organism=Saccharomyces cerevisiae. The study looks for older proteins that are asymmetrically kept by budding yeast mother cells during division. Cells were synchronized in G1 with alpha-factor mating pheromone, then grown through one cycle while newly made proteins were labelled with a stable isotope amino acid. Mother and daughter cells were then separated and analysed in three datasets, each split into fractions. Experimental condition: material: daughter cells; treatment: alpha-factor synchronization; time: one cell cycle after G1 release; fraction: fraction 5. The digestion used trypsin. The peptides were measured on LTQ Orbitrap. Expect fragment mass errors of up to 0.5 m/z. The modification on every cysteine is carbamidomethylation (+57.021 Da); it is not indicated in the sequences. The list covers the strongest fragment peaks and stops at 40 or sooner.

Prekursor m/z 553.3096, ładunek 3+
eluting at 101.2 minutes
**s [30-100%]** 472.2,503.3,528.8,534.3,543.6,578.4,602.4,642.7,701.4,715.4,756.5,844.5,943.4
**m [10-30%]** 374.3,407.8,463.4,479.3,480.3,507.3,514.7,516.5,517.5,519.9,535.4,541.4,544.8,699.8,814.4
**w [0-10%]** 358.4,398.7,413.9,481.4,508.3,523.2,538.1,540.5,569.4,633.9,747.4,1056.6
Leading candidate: RNDTTLLEIVENLK (0.99)
Mods: none | Theoretical neutral mass: 1656.9046 Da | Mass error: +1.4 ppm | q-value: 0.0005 | From protein: NAD-specific glutamate dehydrogenase (GDH2, P33327) | Position in protein: 420-433 | Protein's organism: Saccharomyces cerevisiae | Measured neutral mass: 1656.907 Da
Annotation: 374.3 = y3; 503.3 = y4; 602.4 = y5; 715.4 = y6; 844.5 = y7; 479.3 = y8 2+; 701.4 = b6; 814.4 = b7; 407.8 = b7 2+; 943.4 = b8; 472.2 = b8 2+; 1056.6 = b9; 528.8 = b9 2+; 578.4 = b10 2+; 642.7 = b11 2+; 699.8 = b12 2+; 756.5 = b13 2+; 413.9 = y7-H2O 2+; 398.7 = b7-H2O 2+; 463.4 = b8-H2O 2+; 519.9 = b9-H2O 2+; 569.4 = b10-H2O 2+; 633.9 = b11-H2O 2+; 747.4 = b13-H2O 2+